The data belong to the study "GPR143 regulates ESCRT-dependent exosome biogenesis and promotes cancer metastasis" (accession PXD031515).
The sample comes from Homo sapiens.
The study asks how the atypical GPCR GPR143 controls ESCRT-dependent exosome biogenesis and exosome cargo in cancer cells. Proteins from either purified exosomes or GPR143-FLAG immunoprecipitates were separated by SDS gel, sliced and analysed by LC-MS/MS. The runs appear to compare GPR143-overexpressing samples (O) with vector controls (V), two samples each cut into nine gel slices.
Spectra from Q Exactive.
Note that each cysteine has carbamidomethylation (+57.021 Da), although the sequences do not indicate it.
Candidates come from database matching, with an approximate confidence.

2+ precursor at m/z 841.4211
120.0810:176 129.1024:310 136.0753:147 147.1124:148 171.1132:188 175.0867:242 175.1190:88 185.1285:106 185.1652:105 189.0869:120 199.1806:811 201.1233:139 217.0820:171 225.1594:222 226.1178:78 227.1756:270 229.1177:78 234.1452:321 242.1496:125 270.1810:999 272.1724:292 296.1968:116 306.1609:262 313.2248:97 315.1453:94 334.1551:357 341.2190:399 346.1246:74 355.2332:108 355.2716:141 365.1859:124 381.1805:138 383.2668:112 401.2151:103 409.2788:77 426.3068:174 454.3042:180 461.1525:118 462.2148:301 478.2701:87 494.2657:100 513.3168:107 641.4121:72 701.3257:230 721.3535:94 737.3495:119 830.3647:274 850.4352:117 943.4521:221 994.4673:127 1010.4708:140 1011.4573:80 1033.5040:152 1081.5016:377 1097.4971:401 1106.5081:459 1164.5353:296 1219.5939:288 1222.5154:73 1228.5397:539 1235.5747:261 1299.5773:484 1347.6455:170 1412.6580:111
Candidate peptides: {"LGVLAMSCINELM[Oxidation]SK": "probable"}
Formula: C70H124N18O23S3 | Mass error: +1.6 ppm | Cleavages seen: 12 of 14 | Taxon: Homo sapiens | Precursor neutral mass: 1680.828 Da | Order not fixed by the main ion series: L1-G2, N10-E11
Fragment annotation:
120.0810 176 ?
129.1024 310 y1-H2O
136.0753 147 ?
147.1124 148 y1
171.1132 188 b2
175.0867 242 ?
175.1190 88 ?
185.1285 106 ?
185.1652 105 ?
189.0869 120 ?
199.1806 811 ?
201.1233 139 ?
217.0820 171 ?
225.1594 222 ?
226.1178 78 ?
227.1756 270 ?
229.1177 78 ?
234.1452 321 y2
242.1496 125 ?
270.1810 999 b3
272.1724 292 ?
296.1968 116 ?
306.1609 262 ?
313.2248 97 ?
315.1453 94 ?
334.1551 357 ?
341.2190 399 internal-GVLA
346.1246 74 ?
355.2332 108 ?
355.2716 141 a4
365.1859 124 ?
381.1805 138 y3
383.2668 112 b4
401.2151 103 ?
409.2788 77 ?
426.3068 174 a5
454.3042 180 b5
461.1525 118 ?
462.2148 301 ?
478.2701 87 ?
494.2657 100 y4
513.3168 107 ?
641.4121 72 ?
701.3257 230 ?
721.3535 94 ?
737.3495 119 y6
830.3647 274 ?
850.4352 117 y7
943.4521 221 ?
994.4673 127 ?
1010.4708 140 y8
1011.4573 80 y8 M+1
1033.5040 152 y9-CH4SO
1081.5016 377 ?
1097.4971 401 y9
1106.5081 459 ?
1164.5353 296 y10-CH4SO
1219.5939 288 ?
1222.5154 73 ?
1228.5397 539 y10
1235.5747 261 y11-CH4SO
1299.5773 484 y11
1347.6455 170 ?
1412.6580 111 y12